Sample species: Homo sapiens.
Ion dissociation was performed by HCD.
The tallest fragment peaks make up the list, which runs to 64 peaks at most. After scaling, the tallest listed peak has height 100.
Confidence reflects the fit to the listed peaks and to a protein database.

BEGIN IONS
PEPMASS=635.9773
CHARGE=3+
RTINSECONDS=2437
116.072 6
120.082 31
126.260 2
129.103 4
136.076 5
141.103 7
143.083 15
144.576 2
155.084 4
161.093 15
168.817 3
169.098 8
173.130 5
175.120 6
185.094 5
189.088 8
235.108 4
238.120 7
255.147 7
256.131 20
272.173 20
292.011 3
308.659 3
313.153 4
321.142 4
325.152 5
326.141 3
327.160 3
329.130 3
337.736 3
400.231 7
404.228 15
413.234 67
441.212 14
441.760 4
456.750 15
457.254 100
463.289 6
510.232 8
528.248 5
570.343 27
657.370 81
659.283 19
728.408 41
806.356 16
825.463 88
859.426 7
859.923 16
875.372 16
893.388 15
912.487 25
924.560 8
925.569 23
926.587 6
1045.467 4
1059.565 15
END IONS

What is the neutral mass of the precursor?
1904.910 Da, the result of (m/z minus 1.00728) times 3.

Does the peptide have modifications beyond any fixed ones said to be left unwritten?
None to report.

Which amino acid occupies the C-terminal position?
Arginine, R.

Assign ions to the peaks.
y1 +R = 175.120, y2 +P = 272.173, y3 +Q = 400.231, y4 +G = 457.254, y5 +I = 570.343, y6 +S = 657.370, y7 +A = 728.408, y8 +P = 825.463, y8++ = 413.234, y9 +S = 912.487, y9++ = 456.750, y10 +F = 1059.565, y17++ = 859.426, b2 +ST = 189.088, y2-NH3 = 255.147, y8-H2O++ = 404.228, b4-H2O = 325.152, a2 = 161.093, internal PA-CO = 141.103, internal PG = 155.084, internal PA = 169.098, internal SP = 185.094, internal FS = 235.108, internal TPG-H2O = 238.120, internal TPG = 256.131, internal PGTG = 313.153, internal PGTGQ = 441.212, internal PGTGQS = 528.248, F immonium = 120.082

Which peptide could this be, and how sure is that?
{"STPGTGQSMFSPASIGQPR": "secure"}

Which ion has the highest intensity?
The ion at m/z 457.254 is y4, corresponding to the last 4 residues (GQPR), charge 1+.

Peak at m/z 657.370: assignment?
Peak at m/z 657.370, assigned y6: the last 6 residues (SIGQPR), charge 1+.

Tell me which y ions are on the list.
y1, y2, y3, y4, y5, y6, y7, y8, y9, y10 and y17.

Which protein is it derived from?
Nucleoporin NUP35 (NUP35, Q8NFH5), residues 128 to 146.